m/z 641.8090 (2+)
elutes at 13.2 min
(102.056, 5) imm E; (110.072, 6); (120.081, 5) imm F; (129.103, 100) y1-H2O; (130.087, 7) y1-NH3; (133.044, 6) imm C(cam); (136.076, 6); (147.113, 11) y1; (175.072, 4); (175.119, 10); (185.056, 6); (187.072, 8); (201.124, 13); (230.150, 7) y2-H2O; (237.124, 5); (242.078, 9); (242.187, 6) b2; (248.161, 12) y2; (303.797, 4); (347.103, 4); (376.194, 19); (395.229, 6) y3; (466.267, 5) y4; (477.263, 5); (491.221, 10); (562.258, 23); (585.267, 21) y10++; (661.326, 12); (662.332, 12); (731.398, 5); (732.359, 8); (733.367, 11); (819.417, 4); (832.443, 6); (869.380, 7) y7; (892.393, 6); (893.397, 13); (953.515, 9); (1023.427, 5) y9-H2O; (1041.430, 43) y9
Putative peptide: LKGDC(cam)NEAFTK
Match probability: 99%
Alternatives: none in contention
PTMs: carbamidomethylation on C5
Chemical formula: C54H87N15O19S
Theoretical neutral mass: 1281.6023 Da
Precursor error: +0.9 ppm
Share of listed intensity explained: 53%
Protein: NADH dehydrogenase [ubiquinone] 1 alpha subcomplex subunit 8 (LOC116296624, A0A6P8HVU3)
Residues: 74-84
Observed mass: 1281.603 Da
Stretches of unproven order: G3-D4, C5-E7

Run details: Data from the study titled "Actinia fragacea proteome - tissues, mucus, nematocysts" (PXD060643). Organism(s): Actinia fragacea. Sample details: extract: SDT buffer protein extract, trypsin digest. The protein sample was treated with trypsin for digestion. Recorded with HCD fragmentation (instrument: Q Exactive HF).